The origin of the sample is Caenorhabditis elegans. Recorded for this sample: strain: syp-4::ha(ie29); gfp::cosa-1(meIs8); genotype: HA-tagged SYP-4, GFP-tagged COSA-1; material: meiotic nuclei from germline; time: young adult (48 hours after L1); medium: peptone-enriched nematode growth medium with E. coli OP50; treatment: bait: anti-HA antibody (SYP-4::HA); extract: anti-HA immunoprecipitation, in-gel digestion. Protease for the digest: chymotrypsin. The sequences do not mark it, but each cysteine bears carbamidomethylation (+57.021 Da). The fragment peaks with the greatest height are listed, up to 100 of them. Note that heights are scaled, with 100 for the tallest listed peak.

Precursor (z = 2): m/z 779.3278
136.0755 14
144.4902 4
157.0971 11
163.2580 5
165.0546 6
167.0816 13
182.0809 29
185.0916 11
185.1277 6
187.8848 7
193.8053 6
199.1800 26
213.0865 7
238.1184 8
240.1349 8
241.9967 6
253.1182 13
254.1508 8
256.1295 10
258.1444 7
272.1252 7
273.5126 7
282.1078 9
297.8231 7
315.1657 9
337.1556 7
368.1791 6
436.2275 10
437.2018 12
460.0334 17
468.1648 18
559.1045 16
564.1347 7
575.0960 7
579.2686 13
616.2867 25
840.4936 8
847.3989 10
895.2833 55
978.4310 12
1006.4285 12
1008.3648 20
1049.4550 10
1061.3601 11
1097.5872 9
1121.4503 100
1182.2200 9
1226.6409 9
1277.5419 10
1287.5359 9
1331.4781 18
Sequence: IICDRGCMDPSAY (confidence 0.90)
Modifications: only the fixed ones; Formula: C63H100N18O22S3; Share of listed intensity explained: 38%; Bonds covered: 5 of 12; Source protein: NadR/Ttd14 AAA domain-containing protein (unc-132, O01619); Protein positions: 193-205; Taxon: Caenorhabditis elegans; Residues whose order the peaks leave open: C3-M8, P10-S11
Marked peaks:
mz,ion
136.0755,immonium Y
182.0809,y1
199.1800,a2
238.1184,int(PSA-18)
253.1182,y2
256.1295,int(PSA)
437.2018,y4
978.4310,a8
1006.4285,b8
1121.4503,b9
1287.5359,b11-18
1331.4781,y11